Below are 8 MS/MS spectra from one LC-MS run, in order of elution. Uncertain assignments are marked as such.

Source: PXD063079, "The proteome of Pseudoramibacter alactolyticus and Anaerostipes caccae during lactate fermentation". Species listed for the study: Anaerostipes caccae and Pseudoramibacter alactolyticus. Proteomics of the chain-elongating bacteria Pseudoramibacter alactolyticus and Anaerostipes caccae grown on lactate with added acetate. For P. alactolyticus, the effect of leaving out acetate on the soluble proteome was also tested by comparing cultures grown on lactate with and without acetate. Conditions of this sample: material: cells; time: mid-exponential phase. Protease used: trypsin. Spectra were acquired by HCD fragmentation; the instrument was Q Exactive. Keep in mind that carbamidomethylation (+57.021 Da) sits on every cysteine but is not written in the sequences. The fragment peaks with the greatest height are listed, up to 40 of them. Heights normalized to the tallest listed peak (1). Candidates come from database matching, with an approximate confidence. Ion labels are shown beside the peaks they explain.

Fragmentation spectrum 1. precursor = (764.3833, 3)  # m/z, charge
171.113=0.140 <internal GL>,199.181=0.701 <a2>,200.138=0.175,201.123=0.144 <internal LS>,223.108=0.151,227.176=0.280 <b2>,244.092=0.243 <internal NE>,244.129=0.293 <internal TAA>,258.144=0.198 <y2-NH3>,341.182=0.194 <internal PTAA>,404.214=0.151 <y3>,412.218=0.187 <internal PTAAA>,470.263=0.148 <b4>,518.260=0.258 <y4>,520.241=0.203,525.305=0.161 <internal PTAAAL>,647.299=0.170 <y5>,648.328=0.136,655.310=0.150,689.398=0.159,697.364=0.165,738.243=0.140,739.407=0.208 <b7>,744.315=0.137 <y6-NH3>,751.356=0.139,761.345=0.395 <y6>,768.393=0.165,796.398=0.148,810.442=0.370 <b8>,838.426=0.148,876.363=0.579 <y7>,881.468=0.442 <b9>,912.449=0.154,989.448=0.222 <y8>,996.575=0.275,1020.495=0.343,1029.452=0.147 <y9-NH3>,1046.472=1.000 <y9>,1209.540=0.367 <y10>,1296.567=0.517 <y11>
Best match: IINEPTAAALSYGLDNENEQK with an M+1 precursor
Posterior probability: 99%
Calculated mass: 2289.1125 Da | Matched intensity: 74% | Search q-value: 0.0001 | Order taken from the database: N3-E4, P5-A7, E19-K21

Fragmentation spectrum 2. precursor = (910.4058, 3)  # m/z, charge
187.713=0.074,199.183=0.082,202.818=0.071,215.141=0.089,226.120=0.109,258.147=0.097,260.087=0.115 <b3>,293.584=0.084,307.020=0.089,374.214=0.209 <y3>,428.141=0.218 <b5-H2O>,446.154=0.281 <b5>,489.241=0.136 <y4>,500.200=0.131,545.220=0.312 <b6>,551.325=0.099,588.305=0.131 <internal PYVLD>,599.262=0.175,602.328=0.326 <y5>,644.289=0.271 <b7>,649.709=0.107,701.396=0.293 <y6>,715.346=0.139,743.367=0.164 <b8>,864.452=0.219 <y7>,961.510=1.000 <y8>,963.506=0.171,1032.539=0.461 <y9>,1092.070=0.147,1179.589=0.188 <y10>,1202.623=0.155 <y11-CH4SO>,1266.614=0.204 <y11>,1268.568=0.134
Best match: SGDADVVVAGGCENMSM[+15.9949]APYVLDQAR with an M+1 precursor
Posterior probability: 85%
Not ruled out: SGDADVVVAGGCEN[+0.9840]MSM[+15.9949]APYVLDQAR (prob. 10%)
Calculated mass: 2727.1939 Da | Matched intensity: 72% | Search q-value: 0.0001 | Order taken from the database: S1-D3, A4-D5, A9-M15, Q24-R26

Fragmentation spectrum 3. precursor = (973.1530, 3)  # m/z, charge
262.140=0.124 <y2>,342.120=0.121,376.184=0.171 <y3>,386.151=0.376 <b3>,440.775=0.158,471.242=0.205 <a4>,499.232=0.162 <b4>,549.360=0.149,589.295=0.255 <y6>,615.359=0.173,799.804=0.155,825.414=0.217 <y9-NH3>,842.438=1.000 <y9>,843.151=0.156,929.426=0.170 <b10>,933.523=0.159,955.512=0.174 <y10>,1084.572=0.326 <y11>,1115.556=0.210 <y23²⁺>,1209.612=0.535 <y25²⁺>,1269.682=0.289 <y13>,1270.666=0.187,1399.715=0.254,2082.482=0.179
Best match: M[+15.9949]THISTGGGASLEFLEGKELPGVAAANDK with an M+1 precursor
Posterior probability: 65%
Not ruled out: MTH[+15.9949]ISTGGGASLEFLEGKELPGVAAANDK with an M+1 precursor (prob. 25%)

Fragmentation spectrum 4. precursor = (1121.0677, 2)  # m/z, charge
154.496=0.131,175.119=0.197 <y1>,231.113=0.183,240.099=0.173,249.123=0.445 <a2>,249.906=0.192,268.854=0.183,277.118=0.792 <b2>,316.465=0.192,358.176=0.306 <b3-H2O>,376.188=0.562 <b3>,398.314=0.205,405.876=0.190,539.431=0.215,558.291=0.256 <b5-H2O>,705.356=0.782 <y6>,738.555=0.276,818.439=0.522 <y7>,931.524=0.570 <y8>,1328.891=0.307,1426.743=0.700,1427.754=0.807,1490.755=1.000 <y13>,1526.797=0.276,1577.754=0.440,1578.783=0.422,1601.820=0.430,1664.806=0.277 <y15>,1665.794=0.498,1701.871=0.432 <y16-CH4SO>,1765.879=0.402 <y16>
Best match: EFVVTSSPSM[+15.9949]DILISSNLER with an M+1 precursor
Posterior probability: 95%
Calculated mass: 2239.1042 Da | Matched intensity: 53% | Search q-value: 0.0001 | Order taken from the database: E1-F2, P8-I12, S15-E19

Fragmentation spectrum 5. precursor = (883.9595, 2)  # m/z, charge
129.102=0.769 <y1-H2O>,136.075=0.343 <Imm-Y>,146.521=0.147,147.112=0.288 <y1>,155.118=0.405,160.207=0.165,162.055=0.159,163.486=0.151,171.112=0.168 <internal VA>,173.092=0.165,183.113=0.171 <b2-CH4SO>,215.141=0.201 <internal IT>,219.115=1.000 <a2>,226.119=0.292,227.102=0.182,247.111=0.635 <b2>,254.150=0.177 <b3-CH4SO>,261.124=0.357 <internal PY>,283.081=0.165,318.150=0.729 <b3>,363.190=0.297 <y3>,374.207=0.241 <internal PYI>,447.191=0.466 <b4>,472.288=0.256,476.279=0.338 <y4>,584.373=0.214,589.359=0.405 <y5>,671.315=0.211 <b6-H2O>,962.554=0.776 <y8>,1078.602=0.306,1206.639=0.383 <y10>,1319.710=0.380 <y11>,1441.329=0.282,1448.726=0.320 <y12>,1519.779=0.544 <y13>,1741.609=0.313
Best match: M[+15.9949]VAELEDPYILITDK with an M+1 precursor
Posterior probability: 90%
Calculated mass: 1764.8856 Da | Matched intensity: 74% | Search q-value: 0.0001 | Order taken from the database: M1-V2, E6-D7, P8-I10, T13-D14

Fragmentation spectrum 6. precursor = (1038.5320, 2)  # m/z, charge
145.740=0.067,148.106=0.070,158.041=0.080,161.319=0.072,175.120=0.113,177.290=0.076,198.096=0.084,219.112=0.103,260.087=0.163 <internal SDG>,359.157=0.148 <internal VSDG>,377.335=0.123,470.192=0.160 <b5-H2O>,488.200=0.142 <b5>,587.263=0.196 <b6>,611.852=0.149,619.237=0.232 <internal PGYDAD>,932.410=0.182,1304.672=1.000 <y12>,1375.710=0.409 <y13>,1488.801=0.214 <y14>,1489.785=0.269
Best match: EVSDGVIAPGYDADALEILK with an M+1 precursor
Posterior probability: 60%

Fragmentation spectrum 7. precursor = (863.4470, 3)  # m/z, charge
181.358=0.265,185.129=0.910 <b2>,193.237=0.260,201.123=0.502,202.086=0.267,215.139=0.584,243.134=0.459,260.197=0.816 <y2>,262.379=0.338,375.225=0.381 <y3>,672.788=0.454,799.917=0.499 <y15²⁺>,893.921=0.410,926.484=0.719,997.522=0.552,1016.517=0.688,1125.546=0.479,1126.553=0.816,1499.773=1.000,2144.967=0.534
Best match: ALIEEGFDIVSGGTDNHLMLVDLK with an M+2 precursor
Posterior probability: 60%

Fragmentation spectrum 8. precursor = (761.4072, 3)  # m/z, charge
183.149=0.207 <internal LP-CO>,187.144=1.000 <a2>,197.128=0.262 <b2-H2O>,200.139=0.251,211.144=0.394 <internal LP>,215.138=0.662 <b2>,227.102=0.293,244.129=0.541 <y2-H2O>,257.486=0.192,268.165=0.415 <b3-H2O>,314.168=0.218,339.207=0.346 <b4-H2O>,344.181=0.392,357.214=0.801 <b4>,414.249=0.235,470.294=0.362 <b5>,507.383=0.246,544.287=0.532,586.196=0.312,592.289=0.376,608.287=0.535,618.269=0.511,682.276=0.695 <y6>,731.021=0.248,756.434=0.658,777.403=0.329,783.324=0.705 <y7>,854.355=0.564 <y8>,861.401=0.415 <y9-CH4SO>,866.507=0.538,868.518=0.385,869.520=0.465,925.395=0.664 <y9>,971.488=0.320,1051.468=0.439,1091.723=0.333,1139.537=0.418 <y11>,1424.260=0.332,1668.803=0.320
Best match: ITAALPIYSVLTLAATGSEM[+15.9949]DK with an M+1 precursor
Posterior probability: 90%
Calculated mass: 2280.1923 Da | Matched intensity: 50% | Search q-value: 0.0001 | Order taken from the database: I1-T2, P6-L11, T12-L13, G17-K22